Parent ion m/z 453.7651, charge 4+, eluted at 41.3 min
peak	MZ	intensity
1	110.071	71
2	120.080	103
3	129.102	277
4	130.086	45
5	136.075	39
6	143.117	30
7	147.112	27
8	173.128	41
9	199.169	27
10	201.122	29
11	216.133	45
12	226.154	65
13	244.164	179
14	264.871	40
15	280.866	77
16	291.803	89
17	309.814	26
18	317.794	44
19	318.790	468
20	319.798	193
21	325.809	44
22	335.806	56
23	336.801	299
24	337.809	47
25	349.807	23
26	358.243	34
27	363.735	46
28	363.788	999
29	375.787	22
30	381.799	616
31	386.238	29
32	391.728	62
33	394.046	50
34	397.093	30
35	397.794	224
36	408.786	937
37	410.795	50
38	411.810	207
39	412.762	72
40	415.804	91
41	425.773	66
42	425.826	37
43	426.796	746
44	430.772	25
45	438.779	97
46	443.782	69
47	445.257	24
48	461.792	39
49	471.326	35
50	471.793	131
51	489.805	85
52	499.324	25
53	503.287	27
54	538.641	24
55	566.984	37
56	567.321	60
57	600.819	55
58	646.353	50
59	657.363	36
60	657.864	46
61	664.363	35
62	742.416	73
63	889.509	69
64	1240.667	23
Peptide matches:
1. ISKGILSSHPKYGSIPK	0.90
Mods: none | Molecular formula: C83H138N22O23 | Theoretical neutral mass: 1811.0305 Da | Error: +0.4 ppm | Intensity explained: 18% | Bonds covered: 10 of 16 | Protein: OCIA domain-containing protein 1 (OCIAD1, Q9NX40) | Species: Homo sapiens
Annotation:
* 110.071 = imm(H)
* 129.102 = y1-H2O+
* 130.086 = y1-NH3+
* 136.075 = imm(Y)
* 147.112 = y1+
* 173.128 = a2+
* 201.122 = b2+
* 226.154 = y2-H2O+
* 244.164 = y2+
* 358.243 = a4+
* 386.238 = b4+
* 445.257 = y8++
* 471.326 = a5+
* 499.324 = b5+
* 566.984 = y16+++
* 567.321 = y16+++ 13C
* 600.819 = y11++
* 646.353 = y6-H2O+
* 657.363 = y12++
* 657.864 = y12++ 13C
* 664.363 = y6+
* 742.416 = y14++
* 889.509 = y8+

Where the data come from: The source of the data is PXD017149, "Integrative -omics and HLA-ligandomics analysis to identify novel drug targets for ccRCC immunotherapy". The sample was prepared from Homo sapiens. Recorded for this sample: material: tumor tissue; clinical group: clear cell renal cell carcinoma; extract: HLA class II peptides (Tü39 and L243 immunoprecipitation). Enzyme field: none; sample not digested. Data were collected with HCD fragmentation on LTQ Orbitrap.